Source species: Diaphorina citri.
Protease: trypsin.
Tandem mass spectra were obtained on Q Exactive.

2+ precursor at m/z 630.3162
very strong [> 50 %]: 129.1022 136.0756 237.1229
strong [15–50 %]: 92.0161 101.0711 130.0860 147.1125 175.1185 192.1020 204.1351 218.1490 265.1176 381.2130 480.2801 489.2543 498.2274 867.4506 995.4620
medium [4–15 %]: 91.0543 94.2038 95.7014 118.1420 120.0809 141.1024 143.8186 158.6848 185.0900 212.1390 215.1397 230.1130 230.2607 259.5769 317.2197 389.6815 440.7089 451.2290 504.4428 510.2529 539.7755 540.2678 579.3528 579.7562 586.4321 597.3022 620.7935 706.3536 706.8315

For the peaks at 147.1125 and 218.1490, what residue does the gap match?
The gap equals 71.0365 and corresponds to alanine (A), which has a residue mass of 71.0371.

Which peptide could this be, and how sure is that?
YTQSNSVVYAK (99%)

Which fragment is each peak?
| m/z | ion |
|---|---|
| 147.1125 | y1 |
| 218.1490 | y2 |
| 381.2130 | y3 |
| 480.2801 | y4 |
| 579.3528 | y5 |
| 867.4506 | y8 |
| 265.1176 | b2 |
| 129.1022 | y1-H2O |
| 130.0860 | y1-NH3 |
| 489.2543 | y9-H2O++ |
| 539.7755 | y10-H2O++ |
| 540.2678 | y10-NH3++ |
| 237.1229 | a2 |
| 230.1130 | int. TQ |
| 101.0711 | immonium Q |
| 136.0756 | immonium Y |

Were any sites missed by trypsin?
No site was missed.

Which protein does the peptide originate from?
Bifunctional purine biosynthesis protein ATIC (LOC103515106, A0A1S4EIH4), residues 448 to 458; it is shared, with other genes numbering 1.